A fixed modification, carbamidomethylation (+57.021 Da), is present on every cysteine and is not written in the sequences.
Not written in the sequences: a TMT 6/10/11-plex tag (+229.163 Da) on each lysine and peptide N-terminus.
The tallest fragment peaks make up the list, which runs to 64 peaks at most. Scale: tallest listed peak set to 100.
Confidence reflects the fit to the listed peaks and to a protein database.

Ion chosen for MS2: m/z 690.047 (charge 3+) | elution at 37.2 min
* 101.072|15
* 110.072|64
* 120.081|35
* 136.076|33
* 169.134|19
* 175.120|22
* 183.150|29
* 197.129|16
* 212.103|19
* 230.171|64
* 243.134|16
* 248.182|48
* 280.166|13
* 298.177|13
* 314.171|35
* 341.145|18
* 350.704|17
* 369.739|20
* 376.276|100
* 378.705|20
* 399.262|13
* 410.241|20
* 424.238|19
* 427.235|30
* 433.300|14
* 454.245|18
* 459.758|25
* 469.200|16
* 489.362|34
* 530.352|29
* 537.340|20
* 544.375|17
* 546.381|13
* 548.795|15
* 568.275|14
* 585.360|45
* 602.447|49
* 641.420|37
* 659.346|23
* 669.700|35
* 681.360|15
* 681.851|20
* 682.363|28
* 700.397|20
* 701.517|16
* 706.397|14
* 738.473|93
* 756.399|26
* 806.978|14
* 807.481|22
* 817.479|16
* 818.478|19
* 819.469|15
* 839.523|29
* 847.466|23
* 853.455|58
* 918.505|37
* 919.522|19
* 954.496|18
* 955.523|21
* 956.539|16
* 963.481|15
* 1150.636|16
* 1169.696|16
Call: VHAYFAPVTPPPSVGGSR (confidence 99%)
Mods: only the fixed ones
Molecular formula: C93[13C]4H147N24[15N]O25
Monoisotopic mass: 2067.1104 Da
Explained intensity: 36%
Bonds covered: 9 of 17
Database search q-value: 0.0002
Source protein: F-box and leucine-rich repeat protein 20 (Fbxl20, A0ABK0LPF2)
Observed mass: 2067.119 Da
Stretches of unproven order: V1-A3, P7-V8, P12-S17
Assignments:
110.07  imm H
120.08  imm F
136.08  imm Y
175.12  y1
230.17  cleaved tag
280.17  internal-PVT-18
298.18  internal-PVT
350.70  b4(2+)
378.71  y8(2+)
424.24  b5(2+)
427.24  y9(2+)
459.76  b6(2+)
537.34  b3
659.35  y7
700.40  b4
756.40  y8
819.47  a5
847.47  b5
853.46  y9
918.51  b6
954.50  y10
1150.64  y12

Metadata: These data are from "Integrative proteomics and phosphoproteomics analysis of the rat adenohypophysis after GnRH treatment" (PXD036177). Organism of origin: Rattus norvegicus. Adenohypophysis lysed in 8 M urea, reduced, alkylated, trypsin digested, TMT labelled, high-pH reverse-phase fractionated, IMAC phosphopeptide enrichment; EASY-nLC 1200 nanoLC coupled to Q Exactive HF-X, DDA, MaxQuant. Recorded for this sample: material: adenohypophysis; multiplexed conditions: negative control and GnRH (gonadorelin) treated. The protein sample was treated with trypsin for digestion. How were the ions fragmented? By HCD.